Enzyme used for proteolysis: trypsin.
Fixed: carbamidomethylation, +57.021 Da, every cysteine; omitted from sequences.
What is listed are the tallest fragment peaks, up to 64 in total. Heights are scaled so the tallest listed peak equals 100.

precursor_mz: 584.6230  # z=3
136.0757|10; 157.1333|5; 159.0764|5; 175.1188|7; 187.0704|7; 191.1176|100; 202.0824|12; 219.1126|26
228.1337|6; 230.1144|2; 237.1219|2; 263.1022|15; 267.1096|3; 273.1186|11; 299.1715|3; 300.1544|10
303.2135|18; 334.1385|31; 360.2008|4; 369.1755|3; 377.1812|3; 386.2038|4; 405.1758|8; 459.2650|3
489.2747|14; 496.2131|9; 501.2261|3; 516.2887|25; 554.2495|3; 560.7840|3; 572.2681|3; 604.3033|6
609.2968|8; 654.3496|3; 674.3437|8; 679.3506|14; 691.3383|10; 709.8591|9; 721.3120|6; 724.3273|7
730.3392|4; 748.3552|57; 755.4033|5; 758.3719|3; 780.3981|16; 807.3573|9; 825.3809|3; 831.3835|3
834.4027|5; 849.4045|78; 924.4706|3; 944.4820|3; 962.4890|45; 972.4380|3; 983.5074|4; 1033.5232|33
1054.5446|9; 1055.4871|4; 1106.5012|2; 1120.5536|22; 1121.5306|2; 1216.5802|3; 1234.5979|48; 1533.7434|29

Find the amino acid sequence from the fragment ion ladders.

The precursor at m/z 584.6230, charge 3+, has a neutral mass of 1750.847 Da.

y ions read from the C-terminal end; the starting point is water plus a proton (19.018):
y2 303.2135: +284.1957 = a gap that fits K + R (order open)
y? 489.2747: +186.0612 = a gap that fits W, or A + D, or E + G (order open)
y? 604.3033: +115.0286 = D
y? 691.3383: +87.0350 = S
y? 748.3552: +57.0169 = G
y? 849.4045: +101.0493 = T
y? 962.4890: +113.0845 = L/I
y? 1033.5232: +71.0342 = A
y? 1120.5536: +87.0304 = S
y? 1234.5979: +114.0443 = N
y? 1533.7434: +299.1455 = a gap that fits L/I + W (order open)
From the final y ion to the full peptide (MH+): 218.11 = a gap that fits A + F (order open)

With a proton (1.007) as the starting point, the b ladder from the N-terminus reads:
b2 219.1126: +218.1053 = a gap that fits A + F (order open)
b3 334.1385: +115.0259 = D
b4 405.1758: +71.0373 = A

Between the cleavages of b 405.1758 and y 1234.5979, by the precursor mass: 113.09 = L/I

That gives [gap 218.1053]DALNSALTGSD[gap 186.0612][gap 284.1957]; these steps do not settle the rest. L = Leu or Ile.

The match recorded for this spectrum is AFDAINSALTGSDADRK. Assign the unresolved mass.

AF accounts for the 218.1053 gap (calc. 218.106).
AD accounts for the 186.0612 gap (calc. 186.064).
RK accounts for the 284.1957 gap (calc. 284.196).
Its calculated mass is 1750.849 Da, and the precursor gives 1750.847.

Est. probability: 99%
Peaks accounted for: 303.21 [y2+], 489.27 [y4+], 604.30 [y5+], 691.34 [y6+], 748.36 [y7+], 849.40 [y8+], 962.49 [y9+], 1033.52 [y10+], 1120.55 [y11+], 560.78 [y11++], 1234.60 [y12+], 674.34 [y13++], 709.86 [y14++], 1533.74 [y15+], 219.11 [b2+], 334.14 [b3+], 405.18 [b4+], 730.34 [y7-H2O+], 831.38 [y8-H2O+], 944.48 [y9-H2O+], 1216.58 [y12-H2O+], 758.37 [y15-H2O++], 191.12 [a2+], 377.18 [a4+], 159.08 [internal SA], 187.07 [internal DA], 202.08 [internal NS], 228.13 [internal IN], 263.10 [internal FD], 273.12 [internal NSA], 299.17 [internal AIN], 300.15 [internal DAI], 386.20 [internal AINS]